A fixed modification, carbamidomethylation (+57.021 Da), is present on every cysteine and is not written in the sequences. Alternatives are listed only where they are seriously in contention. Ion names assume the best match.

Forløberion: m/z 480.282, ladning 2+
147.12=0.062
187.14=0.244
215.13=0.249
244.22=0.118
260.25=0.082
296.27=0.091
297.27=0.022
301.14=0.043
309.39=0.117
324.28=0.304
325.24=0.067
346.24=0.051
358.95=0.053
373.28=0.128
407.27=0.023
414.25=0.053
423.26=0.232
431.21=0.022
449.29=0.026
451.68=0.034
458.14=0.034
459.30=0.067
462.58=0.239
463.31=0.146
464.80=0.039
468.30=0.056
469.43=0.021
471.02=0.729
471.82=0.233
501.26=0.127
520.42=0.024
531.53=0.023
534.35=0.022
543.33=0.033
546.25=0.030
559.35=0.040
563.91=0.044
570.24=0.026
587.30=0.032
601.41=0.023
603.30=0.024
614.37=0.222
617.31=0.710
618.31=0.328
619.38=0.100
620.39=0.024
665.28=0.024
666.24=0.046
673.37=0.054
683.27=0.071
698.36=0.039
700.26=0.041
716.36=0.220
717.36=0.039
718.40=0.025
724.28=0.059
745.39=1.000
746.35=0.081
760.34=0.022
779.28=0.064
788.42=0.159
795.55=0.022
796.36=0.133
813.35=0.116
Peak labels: 147.12 [y1]; 244.22 [y2]; 414.25 [y4]; 501.26 [y5]; 614.37 [y6]; 745.39 [y7]; 373.28 [y7++]; 215.13 [b2]; 346.24 [b3]; 459.30 [b4]; 546.25 [b5]; 603.30 [b6]; 716.36 [b7]; 813.35 [b8]; 698.36 [b7-H2O]; 187.14 [a2]; 431.21 [a4]; 471.02 [precursor-H2O++]; 717.36 [b7 M+1]; 746.35 [y7 M+1]
Candidate sequences: {"TLMISGIPK": "99%"}
Intensity explained: 47%; Cleavages seen: 7 of 8; Residues the ladder does not order: T1-L2

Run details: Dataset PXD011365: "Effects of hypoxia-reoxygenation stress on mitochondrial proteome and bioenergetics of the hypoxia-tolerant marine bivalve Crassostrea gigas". The sample under study is from Magallana gigas. Sample conditions: material: gill mitochondria; extract: phosphoprotein-enriched mitochondrial proteins. The digesting enzyme was trypsin. MS2 resolution: low (0.5 m/z tolerance).